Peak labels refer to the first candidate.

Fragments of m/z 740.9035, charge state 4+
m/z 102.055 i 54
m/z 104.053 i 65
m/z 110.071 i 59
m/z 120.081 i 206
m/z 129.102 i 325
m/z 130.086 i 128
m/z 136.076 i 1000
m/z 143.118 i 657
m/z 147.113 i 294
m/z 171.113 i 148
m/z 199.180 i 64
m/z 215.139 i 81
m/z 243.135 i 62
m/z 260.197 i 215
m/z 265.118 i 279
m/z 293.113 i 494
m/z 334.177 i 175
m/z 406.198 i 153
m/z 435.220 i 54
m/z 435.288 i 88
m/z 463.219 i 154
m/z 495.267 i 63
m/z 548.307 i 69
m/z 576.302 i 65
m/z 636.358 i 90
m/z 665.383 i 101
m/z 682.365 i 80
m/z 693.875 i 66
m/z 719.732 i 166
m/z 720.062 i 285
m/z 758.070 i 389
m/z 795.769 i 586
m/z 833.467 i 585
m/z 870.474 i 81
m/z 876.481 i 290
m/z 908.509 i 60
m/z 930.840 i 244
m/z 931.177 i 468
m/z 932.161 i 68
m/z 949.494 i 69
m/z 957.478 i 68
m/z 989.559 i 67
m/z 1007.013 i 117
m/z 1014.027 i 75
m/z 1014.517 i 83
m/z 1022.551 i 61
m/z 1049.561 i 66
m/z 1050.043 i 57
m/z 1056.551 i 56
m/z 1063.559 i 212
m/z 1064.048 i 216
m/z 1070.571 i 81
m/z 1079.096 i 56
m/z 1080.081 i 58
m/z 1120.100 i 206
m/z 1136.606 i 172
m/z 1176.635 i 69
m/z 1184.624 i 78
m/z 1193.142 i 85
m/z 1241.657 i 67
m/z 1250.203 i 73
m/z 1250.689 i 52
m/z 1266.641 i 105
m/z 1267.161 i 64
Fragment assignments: 102.055 imm(E), 104.053 imm(M), 129.102 y1-H2O, 130.086 y1-NH3, 136.076 imm(Y), 143.118 a2, 147.113 y1, 171.113 b2, 215.139 int(TL), 243.135 int(EL), 260.197 y2, 265.118 int(YE-CO), 293.113 int(YE), 334.177 b3, 406.198 int(IYE), 435.288 y8++, 463.219 b4, 548.307 a5, 576.302 b5, 665.383 y12++, 719.732 y19+++, 720.062 y19+++ M+1, 758.070 y20+++, 795.769 y21+++, 833.467 y22+++, 876.481 y23+++, 930.840 y24+++, 931.177 y24+++ M+1, 1014.027 y18-NH3++, 1014.517 b9-NH3, 1022.551 y18++, 1070.571 y19-NH3++, 1079.096 y19++, 1136.606 y20++, 1184.624 y21-NH3++, 1193.142 y21++
What it could be:
* GIYELLDINDTLRDMITDRAPSVVLK, probability 90%
Modified residues: none; Chemical formula: C130H218N34O42S; Calculated monoisotopic mass: 2959.5689 Da; Precursor mass error: +5.4 ppm; Bond coverage: 11 of 25; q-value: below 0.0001; Species: Akkermansia muciniphila; Precursor neutral mass: 2959.585 Da; Stretches of unproven order: G1-I2, N9-D14, M15-D18, R19-V24

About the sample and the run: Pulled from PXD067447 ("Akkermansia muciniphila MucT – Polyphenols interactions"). The sample was sourced from Akkermansia muciniphila ATCC BAA-835. Recorded for this sample: strain: MucT (ATCC BAA-835); material: cells; medium: basal medium; treatment: vehicle control; time: 21 h. Protease for the digest: trypsin. The measurements used Orbitrap Exploris 480 as the mass spectrometer and HCD for fragmentation.